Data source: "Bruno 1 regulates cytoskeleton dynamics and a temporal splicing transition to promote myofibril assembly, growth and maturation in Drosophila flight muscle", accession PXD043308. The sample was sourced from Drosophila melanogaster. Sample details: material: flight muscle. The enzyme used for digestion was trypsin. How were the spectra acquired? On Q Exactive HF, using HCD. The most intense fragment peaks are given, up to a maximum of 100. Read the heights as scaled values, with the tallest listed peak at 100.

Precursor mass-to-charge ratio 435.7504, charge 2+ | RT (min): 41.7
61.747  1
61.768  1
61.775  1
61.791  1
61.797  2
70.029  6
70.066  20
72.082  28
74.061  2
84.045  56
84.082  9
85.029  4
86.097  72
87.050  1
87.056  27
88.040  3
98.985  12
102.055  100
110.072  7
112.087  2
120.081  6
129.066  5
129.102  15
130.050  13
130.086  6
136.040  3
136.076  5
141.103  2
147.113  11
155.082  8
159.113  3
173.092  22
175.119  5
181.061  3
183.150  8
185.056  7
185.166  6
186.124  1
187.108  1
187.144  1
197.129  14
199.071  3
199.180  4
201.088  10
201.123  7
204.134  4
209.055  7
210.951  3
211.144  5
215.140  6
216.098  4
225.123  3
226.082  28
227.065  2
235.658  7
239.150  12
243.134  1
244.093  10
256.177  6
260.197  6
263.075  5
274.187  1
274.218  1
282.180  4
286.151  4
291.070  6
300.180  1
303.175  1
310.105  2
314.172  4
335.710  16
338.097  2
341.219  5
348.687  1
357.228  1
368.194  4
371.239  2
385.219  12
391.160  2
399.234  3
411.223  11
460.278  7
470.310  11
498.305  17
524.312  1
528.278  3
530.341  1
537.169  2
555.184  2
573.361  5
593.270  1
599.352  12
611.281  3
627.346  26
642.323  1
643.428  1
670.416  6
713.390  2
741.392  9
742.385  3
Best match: AEPLAEIK
Reliability: 95%
Share of listed intensity explained: 46%
Bond coverage: 5 of 7
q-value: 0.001
Precursor neutral mass: 869.486 Da
Order taken from the database: A1-E2, A5-E6
Fragment matches: y(1) at 147.113, y(2) at 260.197, y(4) at 460.278, y(5) at 573.361, y(6) at 670.416, y(6) 2+ at 335.710, b(2) at 201.088, b(4) at 411.223, y(1)-H2O at 129.102, y(1)-NH3 at 130.086, a(2) at 173.092, int. PLA at 282.180, int. LAE at 314.172, int. PLAEI at 524.312, immonium P at 70.066, immonium E-H2O at 84.045, immonium K-NH3 at 84.082, immonium L/I at 86.097, immonium E at 102.055